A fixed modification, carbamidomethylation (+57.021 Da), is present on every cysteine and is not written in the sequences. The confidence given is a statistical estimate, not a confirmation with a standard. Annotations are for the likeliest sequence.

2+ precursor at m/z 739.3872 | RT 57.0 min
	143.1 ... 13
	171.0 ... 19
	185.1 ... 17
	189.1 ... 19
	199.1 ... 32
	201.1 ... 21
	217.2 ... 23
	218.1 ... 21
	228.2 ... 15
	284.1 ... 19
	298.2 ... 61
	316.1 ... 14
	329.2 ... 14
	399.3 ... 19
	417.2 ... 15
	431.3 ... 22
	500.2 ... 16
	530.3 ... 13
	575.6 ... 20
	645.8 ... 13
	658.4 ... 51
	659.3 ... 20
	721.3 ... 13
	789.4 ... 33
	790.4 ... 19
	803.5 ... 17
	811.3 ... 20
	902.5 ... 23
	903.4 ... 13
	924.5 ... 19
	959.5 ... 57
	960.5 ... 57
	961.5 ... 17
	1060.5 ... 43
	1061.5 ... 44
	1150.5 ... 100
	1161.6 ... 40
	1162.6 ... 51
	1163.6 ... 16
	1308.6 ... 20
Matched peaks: 218.1 is y2+ +AK | 431.3 is y4+ +NV | 530.3 is y5+ +V | 658.4 is y7+ +GA | 789.4 is y8+ +M | 902.5 is y9+ +L | 959.5 is y10+ +G | 1060.5 is y11+ +T | 1161.6 is y12+ +T | 217.2 is b2+ +DT | 316.1 is b3+ +V | 417.2 is b4+ +T | 201.1 is y2-NH3+ | 199.1 is b2-H2O+ | 298.2 is b3-H2O+ | 399.3 is b4-H2O+ | 500.2 is b5-H2O+ | 189.1 is a2+ | 659.3 is y7+ iso1 | 790.4 is y8+ iso1 | 903.4 is y9+ iso1
Best hit: DTVTTGLMGAVNVAK as its M+1 isotope
Confidence: 85%
Calculated mass: 1475.7654 Da; Cleavages seen: 10 of 14; Source protein: Perilipin-4 (PLIN4, Q96Q06); Precursor neutral mass: 1476.760 Da (M+1 peak); Order not shown by the fragments: D1-T2, G9-A10, N12-V13, A14-K15

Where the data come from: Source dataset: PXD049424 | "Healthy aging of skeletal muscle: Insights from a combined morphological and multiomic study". The sample analysed here came from Homo sapiens. Protein cleavage by trypsin. Acquired on Orbitrap Fusion Lumos with HCD. Fragment tolerance: 0.5 m/z.